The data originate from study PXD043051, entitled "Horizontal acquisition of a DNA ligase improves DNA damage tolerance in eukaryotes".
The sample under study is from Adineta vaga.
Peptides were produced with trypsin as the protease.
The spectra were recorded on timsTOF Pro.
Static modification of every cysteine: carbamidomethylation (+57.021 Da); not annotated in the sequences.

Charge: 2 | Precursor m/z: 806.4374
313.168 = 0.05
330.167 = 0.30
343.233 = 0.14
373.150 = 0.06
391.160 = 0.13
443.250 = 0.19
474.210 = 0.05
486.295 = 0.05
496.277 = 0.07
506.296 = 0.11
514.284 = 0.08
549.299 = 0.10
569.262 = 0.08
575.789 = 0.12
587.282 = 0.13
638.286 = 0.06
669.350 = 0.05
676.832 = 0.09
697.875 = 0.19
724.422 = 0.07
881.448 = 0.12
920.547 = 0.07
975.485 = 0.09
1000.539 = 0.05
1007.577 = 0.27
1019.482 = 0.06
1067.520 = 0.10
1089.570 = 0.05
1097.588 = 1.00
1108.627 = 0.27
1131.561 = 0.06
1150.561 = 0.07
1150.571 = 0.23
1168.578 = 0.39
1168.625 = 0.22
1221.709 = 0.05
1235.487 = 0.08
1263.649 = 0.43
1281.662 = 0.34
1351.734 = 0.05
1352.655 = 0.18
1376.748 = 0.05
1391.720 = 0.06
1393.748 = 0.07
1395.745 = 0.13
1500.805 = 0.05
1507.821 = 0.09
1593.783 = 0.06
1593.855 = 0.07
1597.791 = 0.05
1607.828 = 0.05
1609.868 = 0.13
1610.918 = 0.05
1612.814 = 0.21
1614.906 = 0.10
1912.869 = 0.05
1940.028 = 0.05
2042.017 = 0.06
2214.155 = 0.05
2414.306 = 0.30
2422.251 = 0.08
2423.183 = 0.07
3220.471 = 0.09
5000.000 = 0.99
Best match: EFNLTSLSTLYPVK [90%]
PTMs: none; Molecular formula: C75H118N16O23; Bond coverage: 6 of 13; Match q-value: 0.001; Measured neutral mass: 1610.860 Da; Order not fixed by the main ion series: E1-N3, L7-L10, P12-K14
What each peak is: y9 (1007.58), y10 (1108.63), y3 (343.23), b5-H2O (587.28), b3 (391.16), y4 (506.30), b9-H2O (975.49), y8 (920.55), b3-H2O (373.15), y11 (1221.71)